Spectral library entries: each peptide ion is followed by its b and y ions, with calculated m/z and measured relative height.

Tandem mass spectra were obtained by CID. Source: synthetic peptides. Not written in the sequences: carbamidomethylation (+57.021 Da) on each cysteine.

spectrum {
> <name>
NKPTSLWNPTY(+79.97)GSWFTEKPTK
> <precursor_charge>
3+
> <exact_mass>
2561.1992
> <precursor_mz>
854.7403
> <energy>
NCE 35
Peak m/z	intensity	Ion
345.213	5	y3
473.308	7	y4
518.777	2	y8^2
528.278	1	b5
562.293	1	y9^2
570.296	1	b10^2
590.803	3	y10^2
602.351	2	y5
641.362	3	b6
691.811	1	b11^2
703.398	8	y6
712.318	3	y11^2
720.321	2	b12^2
762.842	3	y12^2
763.837	2	b13^2
811.369	11	y13^2
827.441	11	b7
868.390	5	y14^2
930.411	2	b15^2
941.484	7	b8
961.430	9	y15^2
1017.972	4	y16^2
1036.546	6	y8
1045.456	5	b17^2
1061.488	6	y17^2
1112.012	13	y18^2
1123.578	2	y9
1139.584	2	b10
1160.538	100	y19^2
1180.600	6	y10
1208.554	3	b20^2
1423.629	1	y11
1621.730	3	y13
1735.773	1	y14
}

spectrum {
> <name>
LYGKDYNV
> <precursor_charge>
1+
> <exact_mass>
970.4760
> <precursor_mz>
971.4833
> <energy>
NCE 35
Peak m/z	intensity	Ion
334.176	2	b3
462.271	15	b4
577.298	38	b5
638.314	18	y5
695.336	88	y6
740.361	100	b6
854.404	98	b7
858.399	9	y7
}

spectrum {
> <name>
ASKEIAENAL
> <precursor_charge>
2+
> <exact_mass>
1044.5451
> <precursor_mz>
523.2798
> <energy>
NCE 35
Peak m/z	intensity	Ion
203.139	8	y2
287.171	3	b3
317.182	24	y3
416.214	5	b4
422.214	9	b8^2
444.245	13	y8^2
446.225	20	y4
457.733	100	b9^2
487.761	3	y9^2
517.262	7	y5
529.298	16	b5
600.335	29	b6
630.346	3	y6
729.378	44	b7
759.388	6	y7
843.421	16	b8
887.483	4	y8
914.458	23	b9
}

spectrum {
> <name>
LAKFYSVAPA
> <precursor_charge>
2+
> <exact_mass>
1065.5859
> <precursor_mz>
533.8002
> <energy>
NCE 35
Peak m/z	intensity	Ion
185.128	2	b2
187.108	38	y2
258.145	16	y3
312.181	3	b5^2
313.223	2	b3
357.213	2	y4
440.750	4	b8^2
441.740	4	y8^2
444.245	14	y5
460.292	5	b4
477.258	32	y9^2
489.276	17	b9^2
607.309	4	y6
623.355	15	b5
710.387	3	b6
754.377	3	y7
809.456	32	b7
880.493	100	b8
882.472	10	y8
953.509	1	y9
}

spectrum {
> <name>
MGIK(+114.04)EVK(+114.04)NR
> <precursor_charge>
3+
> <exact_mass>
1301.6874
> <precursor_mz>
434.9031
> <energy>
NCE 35
Peak m/z	intensity	Ion
175.119	13	y1
189.069	8	b2
266.154	9	y3^2
272.649	8	b4^2
289.162	16	y2
302.153	9	b3
315.688	14	y4^2
337.171	5	b5^2
380.209	7	y5^2
386.705	6	b6^2
501.278	54	y6^2
507.774	6	b7^2
531.300	30	y3
544.291	10	b4
557.820	46	y7^2
564.795	6	b8^2
586.331	100	y8^2
630.368	5	y4
673.334	8	b5
759.411	3	y5
772.402	5	b6
}

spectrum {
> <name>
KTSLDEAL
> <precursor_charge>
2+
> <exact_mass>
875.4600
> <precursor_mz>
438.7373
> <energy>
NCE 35
Peak m/z	intensity	Ion
132.102	15	y1
203.139	12	y2
230.150	3	b2
317.182	2	b3
332.182	4	y3
337.671	3	b6^2
373.190	23	b7^2
430.266	29	b4
447.209	3	y4
545.293	9	b5
560.293	2	y5
647.325	3	y6
674.336	22	b6
745.373	100	b7
}

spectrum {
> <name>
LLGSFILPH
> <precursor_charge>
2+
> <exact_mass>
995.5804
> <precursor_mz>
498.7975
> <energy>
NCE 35
Peak m/z	intensity	Ion
156.077	3	y1
227.175	27	b2
253.130	9	y2
284.197	4	b3
366.214	17	y3
371.229	7	b4
442.255	3	y8^2
479.298	20	y4
518.297	8	b5
626.366	19	y5
631.381	12	b6
713.398	7	y6
744.465	6	b7
770.420	100	y7
883.504	4	y8
}

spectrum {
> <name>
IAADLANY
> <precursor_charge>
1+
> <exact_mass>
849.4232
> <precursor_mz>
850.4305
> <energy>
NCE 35
Peak m/z	intensity	Ion
256.166	3	b3
296.124	5	y2
367.161	3	y3
371.193	29	b4
480.245	7	y4
484.277	32	b5
555.314	77	b6
595.272	7	y5
666.309	18	y6
669.357	100	b7
737.346	7	y7
}

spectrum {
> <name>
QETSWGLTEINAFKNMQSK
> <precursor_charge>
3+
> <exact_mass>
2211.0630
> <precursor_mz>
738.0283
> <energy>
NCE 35
Peak m/z	intensity	Ion
234.145	1	y2
258.108	1	b2
477.247	2	y8^2
493.244	1	y4
534.269	4	y9^2
590.811	7	y10^2
607.287	5	y5
632.267	1	b5
655.332	6	y11^2
705.856	25	y12^2
762.398	8	y13^2
790.909	100	y14^2
882.450	4	y7
883.948	30	y15^2
927.464	13	y16^2
953.487	2	y8
977.988	29	y17^2
1033.486	2	b18^2
1042.510	2	y18^2
1067.530	2	y9
}

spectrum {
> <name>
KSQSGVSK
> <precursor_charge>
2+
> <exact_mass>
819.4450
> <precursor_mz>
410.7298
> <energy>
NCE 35
Peak m/z	intensity	Ion
147.113	5	y1
195.621	3	y4^2
216.134	11	b2
234.145	16	y2
239.137	19	y5^2
303.166	5	y6^2
333.213	100	y3
337.677	3	b7^2
346.682	22	y7^2
390.235	8	y4
431.225	5	b4
477.267	5	y5
488.246	8	b5
587.315	19	b6
605.325	22	y6
674.347	22	b7
692.357	95	y7
}

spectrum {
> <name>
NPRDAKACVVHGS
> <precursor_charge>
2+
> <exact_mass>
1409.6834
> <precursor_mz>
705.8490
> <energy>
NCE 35
Peak m/z	intensity	Ion
300.130	16	y3
399.199	5	y4
483.231	9	b4
498.267	1	y5
554.268	3	b5
556.287	2	b10^2
600.301	5	y11^2
624.817	100	b11^2
648.828	5	y12^2
653.328	24	b12^2
658.298	9	y6
682.363	9	b6
729.335	6	y7
753.400	3	b7
857.430	3	y8
928.467	6	y9
1012.499	13	b9
1043.494	3	y10
1111.568	42	b10
}

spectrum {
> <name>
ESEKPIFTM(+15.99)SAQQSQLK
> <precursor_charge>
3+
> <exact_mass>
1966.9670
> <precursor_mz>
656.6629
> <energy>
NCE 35
Peak m/z	intensity	Ion
260.197	19	y2
366.206	11	y6^2
388.255	15	y3
445.241	15	y8^2
475.287	59	y4
518.758	19	y9^2
540.258	7	b9^2
569.282	26	y10^2
583.774	100	b10^2
603.346	44	y5
619.292	11	b11^2
642.816	22	y11^2
683.321	15	b12^2
684.356	11	b6
731.405	93	y6
747.351	41	b13^2
790.867	19	b14^2
802.442	26	y7
811.932	7	y14^2
831.425	7	b7
854.896	26	b15^2
876.453	15	y15^2
889.474	41	y8
911.438	56	b16^2
932.472	7	b8
1036.509	7	y9
1237.577	4	b11
}